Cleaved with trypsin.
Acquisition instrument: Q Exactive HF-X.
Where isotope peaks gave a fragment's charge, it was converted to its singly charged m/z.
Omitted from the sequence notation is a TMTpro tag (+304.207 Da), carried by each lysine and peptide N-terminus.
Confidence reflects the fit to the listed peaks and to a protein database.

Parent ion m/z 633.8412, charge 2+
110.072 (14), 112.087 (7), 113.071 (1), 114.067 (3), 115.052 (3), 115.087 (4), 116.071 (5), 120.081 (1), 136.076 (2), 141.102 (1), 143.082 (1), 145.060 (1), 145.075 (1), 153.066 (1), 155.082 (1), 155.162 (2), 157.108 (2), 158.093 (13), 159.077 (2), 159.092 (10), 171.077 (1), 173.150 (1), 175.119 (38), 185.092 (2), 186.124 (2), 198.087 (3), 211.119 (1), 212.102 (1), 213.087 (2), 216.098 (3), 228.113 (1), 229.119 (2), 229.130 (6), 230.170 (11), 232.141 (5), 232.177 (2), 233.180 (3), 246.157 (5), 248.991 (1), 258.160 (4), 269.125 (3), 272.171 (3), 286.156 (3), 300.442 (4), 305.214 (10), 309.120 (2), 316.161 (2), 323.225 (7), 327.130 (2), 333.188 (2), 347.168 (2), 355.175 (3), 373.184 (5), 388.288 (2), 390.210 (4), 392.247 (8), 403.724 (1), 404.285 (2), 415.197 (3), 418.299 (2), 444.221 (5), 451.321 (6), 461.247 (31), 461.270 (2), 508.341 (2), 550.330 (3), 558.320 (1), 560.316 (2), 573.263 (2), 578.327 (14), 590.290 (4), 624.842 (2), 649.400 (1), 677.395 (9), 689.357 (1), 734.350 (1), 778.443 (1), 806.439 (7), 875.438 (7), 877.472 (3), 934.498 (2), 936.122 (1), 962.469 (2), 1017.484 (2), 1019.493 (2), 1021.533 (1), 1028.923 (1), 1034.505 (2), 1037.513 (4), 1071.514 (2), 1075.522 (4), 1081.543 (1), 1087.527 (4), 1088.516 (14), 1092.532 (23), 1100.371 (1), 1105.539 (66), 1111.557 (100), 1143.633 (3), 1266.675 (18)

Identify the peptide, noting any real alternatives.
SWVEAGSAR
Certainty: 0.99

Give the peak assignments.
Imm-R-NH3 at 112.087, y1-H2O+ at 157.108, y1-NH3+ at 158.093, Imm-W at 159.092, y1+ at 175.119, int. AGS-H2O at 198.087, int. AGS at 216.098, y2-NH3+ at 229.130, y2+ at 246.157, intact tag at 305.214, y3-NH3+ at 316.161, y3+ at 333.188, y4-NH3+ at 373.184, y4+ at 390.210, b1+ at 392.247, int. WVE at 415.197, y5-NH3+ at 444.221, y5+ at 461.247, a2+ at 550.330, b2-H2O+ at 560.316, y6-NH3+ at 573.263, b2+ at 578.327, y6+ at 590.290, precursor-H2O++ at 624.842, a3+ at 649.400, b3+ at 677.395, y7+ at 689.357, a4+ at 778.443, b4+ at 806.439, y8+ at 875.438, b5+ at 877.472, b6+ at 934.498, b7+ at 1021.533, precursor+ at 1266.675

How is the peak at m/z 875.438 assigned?
You are looking at y8+ at m/z 875.438, which corresponds to the last 8 residues (WVEAGSAR), charge 1+.